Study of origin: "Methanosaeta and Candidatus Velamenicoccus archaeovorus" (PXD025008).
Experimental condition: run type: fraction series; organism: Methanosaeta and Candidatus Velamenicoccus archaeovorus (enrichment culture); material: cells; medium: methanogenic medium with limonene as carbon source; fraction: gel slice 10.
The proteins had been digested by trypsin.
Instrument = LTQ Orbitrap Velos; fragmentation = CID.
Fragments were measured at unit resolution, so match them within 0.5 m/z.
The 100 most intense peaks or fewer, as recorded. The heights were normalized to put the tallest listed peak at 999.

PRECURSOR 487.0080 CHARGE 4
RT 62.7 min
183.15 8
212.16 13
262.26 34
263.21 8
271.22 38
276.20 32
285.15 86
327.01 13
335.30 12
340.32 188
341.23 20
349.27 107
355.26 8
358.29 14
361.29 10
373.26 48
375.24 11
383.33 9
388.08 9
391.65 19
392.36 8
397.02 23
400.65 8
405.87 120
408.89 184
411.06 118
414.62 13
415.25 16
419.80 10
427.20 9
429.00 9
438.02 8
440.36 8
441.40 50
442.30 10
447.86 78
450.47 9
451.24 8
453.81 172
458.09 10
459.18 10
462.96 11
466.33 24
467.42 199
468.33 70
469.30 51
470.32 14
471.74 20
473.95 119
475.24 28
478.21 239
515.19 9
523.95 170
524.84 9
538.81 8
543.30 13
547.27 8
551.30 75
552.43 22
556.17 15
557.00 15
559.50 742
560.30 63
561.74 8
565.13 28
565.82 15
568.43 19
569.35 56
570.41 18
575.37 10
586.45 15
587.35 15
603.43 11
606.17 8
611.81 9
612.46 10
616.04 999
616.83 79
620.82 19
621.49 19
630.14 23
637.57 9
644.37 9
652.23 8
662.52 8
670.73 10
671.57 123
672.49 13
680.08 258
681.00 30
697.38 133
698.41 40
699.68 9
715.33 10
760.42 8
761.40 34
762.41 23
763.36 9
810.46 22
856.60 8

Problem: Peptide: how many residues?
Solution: Length: 17 residues.

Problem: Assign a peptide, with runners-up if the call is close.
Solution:
1. EKDLTQLADDIKAIEDK | confident, 99%

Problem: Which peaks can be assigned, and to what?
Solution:
  262.26 y2
  408.89 y7++
  466.33 y8++
  523.95 y9++
  559.50 y10++
  616.04 y11++
  411.06 y11+++
  680.08 y12++
  453.81 y12+++
  569.35 b5-H2O
  697.38 b6-H2O
  810.46 b7-H2O
  570.41 b5-H2O iso1

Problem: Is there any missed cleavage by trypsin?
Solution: The count is 2, after K2 and K12.

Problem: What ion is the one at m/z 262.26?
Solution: The peak at m/z 262.26 belongs to y2, i.e. the last 2 residues (DK), charge 1+.

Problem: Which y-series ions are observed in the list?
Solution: y2, y7, y8, y9, y10, y11 and y12.

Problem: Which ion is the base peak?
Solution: At m/z 616.04: y11++, corresponding to the last 11 residues (LADDIKAIEDK), charge 2+.